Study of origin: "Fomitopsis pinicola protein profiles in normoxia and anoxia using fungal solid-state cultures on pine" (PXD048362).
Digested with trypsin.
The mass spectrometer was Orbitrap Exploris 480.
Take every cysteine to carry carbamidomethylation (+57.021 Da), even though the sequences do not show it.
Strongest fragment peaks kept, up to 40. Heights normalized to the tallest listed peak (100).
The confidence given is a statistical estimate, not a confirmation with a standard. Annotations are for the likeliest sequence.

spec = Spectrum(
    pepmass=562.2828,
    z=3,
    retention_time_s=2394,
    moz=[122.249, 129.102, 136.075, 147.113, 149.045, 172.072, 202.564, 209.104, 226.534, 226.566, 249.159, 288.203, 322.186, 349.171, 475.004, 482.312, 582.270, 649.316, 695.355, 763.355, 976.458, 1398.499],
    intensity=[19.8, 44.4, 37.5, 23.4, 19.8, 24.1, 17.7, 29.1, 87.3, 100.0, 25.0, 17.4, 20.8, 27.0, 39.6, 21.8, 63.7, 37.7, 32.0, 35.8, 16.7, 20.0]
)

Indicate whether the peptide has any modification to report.
The answer is no.

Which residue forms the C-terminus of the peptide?
K, lysine.

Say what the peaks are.
m/z 147.113: y1 +K
m/z 349.171: y3 +SD
m/z 649.316: y7
m/z 763.355: y8 +N
m/z 209.104: b2 +AH
m/z 322.186: b3 +L
m/z 582.270: b5 +ME
m/z 695.355: b6 +I
m/z 129.102: y1-H2O

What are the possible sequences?
AHLMEIQVNGGSVSDK
Confidence in the match: 99%

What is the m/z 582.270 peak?
Peak at m/z 582.270, assigned b5: the first 5 residues (AHLME), charge 1+.